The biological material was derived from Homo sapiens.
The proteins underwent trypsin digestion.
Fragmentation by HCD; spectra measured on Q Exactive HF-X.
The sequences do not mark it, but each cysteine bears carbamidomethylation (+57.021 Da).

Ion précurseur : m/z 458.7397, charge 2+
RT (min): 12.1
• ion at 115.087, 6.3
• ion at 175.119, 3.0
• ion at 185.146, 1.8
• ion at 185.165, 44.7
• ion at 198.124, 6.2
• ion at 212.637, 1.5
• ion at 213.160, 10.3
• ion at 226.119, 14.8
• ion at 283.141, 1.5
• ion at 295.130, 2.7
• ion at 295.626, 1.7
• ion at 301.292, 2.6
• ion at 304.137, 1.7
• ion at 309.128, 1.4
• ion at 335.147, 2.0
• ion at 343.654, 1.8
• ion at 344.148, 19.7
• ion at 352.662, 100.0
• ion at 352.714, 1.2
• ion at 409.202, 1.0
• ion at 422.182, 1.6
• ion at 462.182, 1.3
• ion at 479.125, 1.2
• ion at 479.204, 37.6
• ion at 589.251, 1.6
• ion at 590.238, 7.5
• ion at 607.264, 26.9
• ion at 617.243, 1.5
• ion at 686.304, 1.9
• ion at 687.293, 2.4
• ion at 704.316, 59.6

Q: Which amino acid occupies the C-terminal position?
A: Arginine (R)

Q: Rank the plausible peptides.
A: VIPQGSCR, near certain, 99%

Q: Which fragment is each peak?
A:
y1 +R	175.119
y2 +C	335.147
y3 +S	422.182
y4 +G	479.204
y5 +Q	607.264
y5(2+)	304.137
y6 +P	704.316
y6(2+)	352.662
y7(2+) +I	409.202
b2 +VI	213.160
y4-NH3	462.182
y5-H2O	589.251
y5-NH3	590.238
y5-H2O(2+)	295.130
y6-H2O	686.304
y6-NH3	687.293
y6-H2O(2+)	343.654
y6-NH3(2+)	344.148
a2	185.165
int(PQ-CO)	198.124
int(PQ)	226.119
int(PQG)	283.141

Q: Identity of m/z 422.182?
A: The peak at m/z 422.182 comes from y3, that is, the last 3 residues (SCR), charge 1+.

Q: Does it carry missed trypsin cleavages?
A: Zero missed sites.

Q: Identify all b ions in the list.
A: b2.

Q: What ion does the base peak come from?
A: The signal at m/z 352.662 corresponds to y6(2+), namely the last 6 residues (PQGSCR), charge 2+.